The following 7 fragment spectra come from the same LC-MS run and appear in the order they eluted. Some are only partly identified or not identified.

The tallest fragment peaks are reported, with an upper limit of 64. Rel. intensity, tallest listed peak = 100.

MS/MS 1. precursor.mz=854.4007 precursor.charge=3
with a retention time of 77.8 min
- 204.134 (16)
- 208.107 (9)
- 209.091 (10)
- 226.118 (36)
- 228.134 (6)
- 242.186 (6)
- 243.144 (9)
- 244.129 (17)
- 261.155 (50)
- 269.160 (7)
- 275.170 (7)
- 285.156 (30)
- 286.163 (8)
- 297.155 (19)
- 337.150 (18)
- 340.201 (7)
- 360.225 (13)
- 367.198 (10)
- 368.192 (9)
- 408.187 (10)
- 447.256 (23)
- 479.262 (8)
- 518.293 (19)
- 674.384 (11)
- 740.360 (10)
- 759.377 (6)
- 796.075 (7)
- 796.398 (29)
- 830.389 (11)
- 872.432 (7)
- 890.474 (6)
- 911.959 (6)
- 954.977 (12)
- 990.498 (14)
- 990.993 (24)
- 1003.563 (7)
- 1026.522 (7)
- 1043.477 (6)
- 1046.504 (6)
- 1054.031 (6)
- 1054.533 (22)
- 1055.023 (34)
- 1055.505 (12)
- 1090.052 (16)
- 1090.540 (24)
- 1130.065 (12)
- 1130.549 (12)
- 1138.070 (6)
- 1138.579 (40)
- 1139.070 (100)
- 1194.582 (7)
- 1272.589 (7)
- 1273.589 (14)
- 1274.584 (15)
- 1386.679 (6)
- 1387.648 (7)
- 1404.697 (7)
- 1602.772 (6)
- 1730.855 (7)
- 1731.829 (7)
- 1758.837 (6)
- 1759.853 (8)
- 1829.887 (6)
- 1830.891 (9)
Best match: LKDAGLDYYNHN(deam)LDTSPEFYGK
Probability correct: 25%
Alternative assignments: LKDAGLDYYN(deam)HNLDTSPEFYGK (20%); LKDAGLDYYNHNLDTSPEFYGK via the M+1 peak (15%)
Peak labels (best match):
mz,ion
204.13,y2
242.19,b2
367.20,y3
740.36,y6
1272.59,b11-H2O
1273.59,b11-NH3
1274.58,b11-NH3 13C

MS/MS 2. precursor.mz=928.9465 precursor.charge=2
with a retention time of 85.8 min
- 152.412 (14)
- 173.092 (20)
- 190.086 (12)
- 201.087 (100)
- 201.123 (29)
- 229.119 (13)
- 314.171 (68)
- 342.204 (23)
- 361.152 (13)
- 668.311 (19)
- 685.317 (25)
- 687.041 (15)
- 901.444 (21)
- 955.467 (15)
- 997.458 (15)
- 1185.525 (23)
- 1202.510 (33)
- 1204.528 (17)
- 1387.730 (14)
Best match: AELLDLSC(cam)GNVHSGTLGN
Probability correct: 90%
Intensity explained: 76%
Protein match: Dihydroxy-acid dehydratase (ilvD, Q1LEH9)
Organism: Cupriavidus metallidurans
Peak labels:
mz,ion
173.09,a2
190.09,y2
201.09,b2
201.12,int. LS
229.12,int. LD
314.17,b3
342.20,int. LLD
361.15,int. LSC(cam)
668.31,y7-NH3
685.32,y7
955.47,y10
1202.51,y12

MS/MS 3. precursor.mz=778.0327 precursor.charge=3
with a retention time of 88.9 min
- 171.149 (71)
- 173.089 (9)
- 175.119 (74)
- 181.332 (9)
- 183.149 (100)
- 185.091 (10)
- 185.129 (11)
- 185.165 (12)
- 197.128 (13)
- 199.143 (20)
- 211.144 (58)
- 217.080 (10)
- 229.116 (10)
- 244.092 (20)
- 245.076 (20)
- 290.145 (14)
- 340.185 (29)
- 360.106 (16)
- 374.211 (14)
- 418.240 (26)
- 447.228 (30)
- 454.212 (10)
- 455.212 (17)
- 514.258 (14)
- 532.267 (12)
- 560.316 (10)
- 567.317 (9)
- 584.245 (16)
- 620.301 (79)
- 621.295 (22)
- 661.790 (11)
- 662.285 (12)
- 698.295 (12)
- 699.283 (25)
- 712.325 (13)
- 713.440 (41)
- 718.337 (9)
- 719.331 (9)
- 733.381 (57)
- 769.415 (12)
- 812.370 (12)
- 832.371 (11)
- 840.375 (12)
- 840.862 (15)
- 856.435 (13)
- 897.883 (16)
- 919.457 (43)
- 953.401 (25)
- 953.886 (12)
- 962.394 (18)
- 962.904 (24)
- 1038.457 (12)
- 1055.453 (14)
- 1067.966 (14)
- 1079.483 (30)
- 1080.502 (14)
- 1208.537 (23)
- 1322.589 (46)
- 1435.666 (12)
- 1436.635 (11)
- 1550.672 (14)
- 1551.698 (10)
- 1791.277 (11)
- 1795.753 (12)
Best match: VVPLEN(deam)EDINEC(cam)WISDKDR
Probability correct: 90%
Intensity explained: 66%
Protein match: NADH-quinone oxidoreductase (nuoG, Q1LPV7)
Organism: Cupriavidus metallidurans
Peak labels:
mz,ion
171.15,a2
175.12,y1
183.15,int. PL-CO
197.13,int. VP
199.14,b2
211.14,int. PL
217.08,int. EN(deam)-CO
229.12,int. DI
244.09,int. NE
245.08,int. EN(deam)
290.15,y2
340.19,int. PLE
418.24,y3
455.21,int. PLEN(deam)
620.30,y5
661.79,y10²⁺
699.28,int. PLEN(deam)ED
718.34,y11²⁺
733.38,y6
840.38,y13²⁺
897.88,y14²⁺
919.46,y7
953.40,y15-H2O²⁺
953.89,y15-NH3²⁺
962.39,y15²⁺
1079.48,y8
1208.54,y9
1322.59,y10
1435.67,y11
1550.67,y12

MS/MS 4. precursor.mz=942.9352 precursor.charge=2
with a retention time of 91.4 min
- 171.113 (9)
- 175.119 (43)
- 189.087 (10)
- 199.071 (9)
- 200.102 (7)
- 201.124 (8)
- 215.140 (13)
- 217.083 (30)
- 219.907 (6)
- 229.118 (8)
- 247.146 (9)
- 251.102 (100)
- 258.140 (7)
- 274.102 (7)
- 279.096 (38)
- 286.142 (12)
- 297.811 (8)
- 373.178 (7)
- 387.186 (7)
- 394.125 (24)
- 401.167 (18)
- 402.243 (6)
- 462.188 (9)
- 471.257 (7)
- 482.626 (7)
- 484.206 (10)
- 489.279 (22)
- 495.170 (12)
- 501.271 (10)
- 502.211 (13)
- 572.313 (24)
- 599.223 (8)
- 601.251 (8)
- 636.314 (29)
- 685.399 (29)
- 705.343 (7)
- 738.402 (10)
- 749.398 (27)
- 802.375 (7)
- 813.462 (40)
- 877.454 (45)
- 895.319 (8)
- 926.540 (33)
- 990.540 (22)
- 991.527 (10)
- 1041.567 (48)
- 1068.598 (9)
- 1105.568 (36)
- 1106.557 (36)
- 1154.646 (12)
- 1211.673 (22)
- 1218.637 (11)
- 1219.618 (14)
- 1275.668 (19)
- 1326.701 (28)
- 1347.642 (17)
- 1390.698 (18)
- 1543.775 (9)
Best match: DYDTN(deam)GLDIQIM(ox)SQVR
Probability correct: 90%
Intensity explained: 76%
Protein match: Isocitrate dehydrogenase [NADP] (icdA, Q1LGX5)
Organism: Cupriavidus metallidurans
Peak labels:
mz,ion
171.11,int. GL
175.12,y1
189.09,int. DT-CO
199.07,int. DT-H2O
201.12,int. LD-CO
217.08,int. DT
229.12,int. LD
251.10,a2
274.10,int. TN(deam)G
279.10,b2
387.19,int. TN(deam)GL
394.13,b3
401.17,int. N(deam)GLD
402.24,y3
489.28,y4
495.17,b4
572.31,y5-CH4SO
636.31,y5
685.40,y6-CH4SO
749.40,y6
813.46,y7-CH4SO
877.45,y7
895.32,b8
926.54,y8-CH4SO
990.54,y8
1041.57,y9-CH4SO
1105.57,y9
1154.65,y10-CH4SO
1211.67,y11-CH4SO
1218.64,y10
1275.67,y11
1326.70,y12-CH4SO
1390.70,y12

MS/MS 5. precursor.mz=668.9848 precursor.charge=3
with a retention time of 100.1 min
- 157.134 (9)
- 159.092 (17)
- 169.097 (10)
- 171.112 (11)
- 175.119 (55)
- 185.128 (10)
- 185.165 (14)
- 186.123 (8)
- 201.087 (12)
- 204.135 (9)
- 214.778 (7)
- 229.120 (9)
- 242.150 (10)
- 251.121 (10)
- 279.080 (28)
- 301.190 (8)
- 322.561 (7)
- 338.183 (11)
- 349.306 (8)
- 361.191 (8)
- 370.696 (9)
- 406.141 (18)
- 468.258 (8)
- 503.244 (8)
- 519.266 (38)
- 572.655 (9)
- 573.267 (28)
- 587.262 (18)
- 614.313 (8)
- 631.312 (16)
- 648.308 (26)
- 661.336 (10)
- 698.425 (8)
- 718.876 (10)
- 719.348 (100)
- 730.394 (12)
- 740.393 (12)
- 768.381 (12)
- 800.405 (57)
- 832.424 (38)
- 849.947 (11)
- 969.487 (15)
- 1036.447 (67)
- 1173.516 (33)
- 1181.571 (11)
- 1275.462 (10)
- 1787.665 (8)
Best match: C(pyrocam)YVYVRPDHLAEGWTR
Probability correct: 75%
Peak labels:
mz,ion
157.13,int. LA-CO
159.09,W immonium
175.12,y1
185.13,int. LA
201.09,int. AE
279.08,a2
406.14,b3
468.26,int. VRPD
519.27,y4
587.26,b9²⁺
648.31,y5
718.88,y12²⁺
719.35,y6
800.41,y13²⁺
832.42,y7
849.95,y14²⁺
969.49,y8
1036.45,b8
1173.52,b9
1181.57,y10

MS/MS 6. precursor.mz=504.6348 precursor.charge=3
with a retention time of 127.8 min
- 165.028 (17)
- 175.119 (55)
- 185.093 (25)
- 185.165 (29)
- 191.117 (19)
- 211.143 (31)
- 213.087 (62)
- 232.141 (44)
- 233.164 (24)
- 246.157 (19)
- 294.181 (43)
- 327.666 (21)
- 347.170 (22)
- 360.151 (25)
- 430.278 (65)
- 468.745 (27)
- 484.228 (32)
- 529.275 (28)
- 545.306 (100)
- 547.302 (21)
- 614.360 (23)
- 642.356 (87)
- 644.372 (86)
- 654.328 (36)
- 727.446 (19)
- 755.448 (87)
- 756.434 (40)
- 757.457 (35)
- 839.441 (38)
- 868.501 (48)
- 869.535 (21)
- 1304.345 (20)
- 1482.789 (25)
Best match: (cam)-SREVLLLVDALAR
Probability correct: 45%
Alternative assignments: SRE(cam)VLLLVDALAR (15%)
Peak labels (best match):
mz,ion
175.12,y1
246.16,y2
430.28,y4
529.28,b4
545.31,y5
614.36,a5
642.36,b5
644.37,y6
727.45,a6
755.45,b6
757.46,y7

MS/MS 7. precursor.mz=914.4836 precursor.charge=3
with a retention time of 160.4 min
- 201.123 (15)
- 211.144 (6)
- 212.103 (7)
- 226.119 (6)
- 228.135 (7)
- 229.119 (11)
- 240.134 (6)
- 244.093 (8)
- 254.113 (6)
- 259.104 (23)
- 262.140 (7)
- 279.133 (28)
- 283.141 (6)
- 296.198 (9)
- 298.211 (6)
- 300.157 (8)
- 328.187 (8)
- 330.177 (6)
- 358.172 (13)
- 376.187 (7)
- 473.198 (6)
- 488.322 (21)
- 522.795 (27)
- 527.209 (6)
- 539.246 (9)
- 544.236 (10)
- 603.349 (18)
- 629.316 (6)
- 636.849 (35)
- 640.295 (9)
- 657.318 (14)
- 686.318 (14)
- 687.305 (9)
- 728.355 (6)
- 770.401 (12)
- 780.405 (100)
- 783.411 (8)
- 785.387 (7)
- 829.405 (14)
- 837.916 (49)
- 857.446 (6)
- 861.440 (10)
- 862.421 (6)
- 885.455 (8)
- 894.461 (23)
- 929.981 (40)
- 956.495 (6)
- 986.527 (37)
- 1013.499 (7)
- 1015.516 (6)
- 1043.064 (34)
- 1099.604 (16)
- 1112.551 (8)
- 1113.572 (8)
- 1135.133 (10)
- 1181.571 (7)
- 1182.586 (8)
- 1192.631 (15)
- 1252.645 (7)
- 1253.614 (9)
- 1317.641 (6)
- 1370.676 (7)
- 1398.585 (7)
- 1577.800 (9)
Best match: SGNVDALLLALN(deam)TADLDAVRDDLLSR
Probability correct: 99%
Intensity explained: 69%
Protein match: Probable septum site-determining protein MinC (minC, Q1LSF5)
Organism: Cupriavidus metallidurans
Peak labels:
mz,ion
201.12,int. LS
229.12,int. LN(deam)
259.10,b3
298.21,int. ALL
300.16,int. DAL
330.18,a4
358.17,b4
473.20,b5
488.32,y4
522.80,y9²⁺
527.21,b6-NH3
544.24,b6
603.35,y5
636.85,y11²⁺
640.30,b7-NH3
657.32,b7
770.40,b8
780.41,y14²⁺
829.41,y15-NH3²⁺
837.92,y15²⁺
857.45,y7-NH3
885.46,y16-H2O²⁺
894.46,y16²⁺
929.98,y17²⁺
986.53,y18²⁺
1043.06,y19²⁺
1099.60,y20²⁺
1135.13,y21²⁺
1192.63,y22²⁺
1370.68,y12-NH3

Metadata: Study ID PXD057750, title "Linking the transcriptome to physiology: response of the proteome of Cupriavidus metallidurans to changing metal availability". Species sampled: Cupriavidus metallidurans CH34. The sample: medium: Tris-buffered mineral salt medium with sodium gluconate. The enzyme used for digestion was trypsin. The measurements used Orbitrap Exploris 480 as the mass spectrometer and HCD for fragmentation.